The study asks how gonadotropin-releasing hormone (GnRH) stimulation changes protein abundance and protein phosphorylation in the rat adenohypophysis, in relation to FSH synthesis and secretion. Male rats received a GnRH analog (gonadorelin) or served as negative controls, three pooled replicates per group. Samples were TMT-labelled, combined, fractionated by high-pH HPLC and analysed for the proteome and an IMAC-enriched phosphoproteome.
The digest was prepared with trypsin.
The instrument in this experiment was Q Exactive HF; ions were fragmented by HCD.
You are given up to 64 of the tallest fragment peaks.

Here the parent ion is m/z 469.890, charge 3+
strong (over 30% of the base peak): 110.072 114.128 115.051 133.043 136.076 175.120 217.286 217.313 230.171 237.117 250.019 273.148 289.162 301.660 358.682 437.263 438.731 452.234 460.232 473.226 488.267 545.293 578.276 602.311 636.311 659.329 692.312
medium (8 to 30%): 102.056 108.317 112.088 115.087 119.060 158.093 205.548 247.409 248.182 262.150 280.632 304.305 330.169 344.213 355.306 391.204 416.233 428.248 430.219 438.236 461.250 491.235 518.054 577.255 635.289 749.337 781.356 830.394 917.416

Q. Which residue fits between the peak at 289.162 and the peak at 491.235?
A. A residue mass of 202.074, that of tryptophan (W) with oxidation, matches the observed gap of 202.073.

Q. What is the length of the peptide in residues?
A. The peptide has 15 residues.

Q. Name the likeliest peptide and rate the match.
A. [+229.1629]-SGGGGGGGGGSW[+15.9949]GGR
Certainty: 90%
Next best: none close

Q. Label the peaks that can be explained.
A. 175.120: y1 | 289.162: y3 | 491.235: y4 | 578.276: y5 | 635.289: y6 | 692.312: y7 | 749.337: y8 | 488.267: b4 | 545.293: b5 | 602.311: b6 | 659.329: b7 | 830.394: b10 | 917.416: b11 | 158.093: y1-NH3 | 473.226: y4-H2O | 280.632: y5-H2O++ | 112.088: immonium R-NH3 | 230.171: whole tag

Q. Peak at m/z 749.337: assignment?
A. m/z 749.337: y8, the last 8 residues (GGGSWGGR), charge 1+.

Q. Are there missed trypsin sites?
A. The peptide contains none.

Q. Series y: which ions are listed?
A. y1, y3, y4, y5, y6, y7 and y8.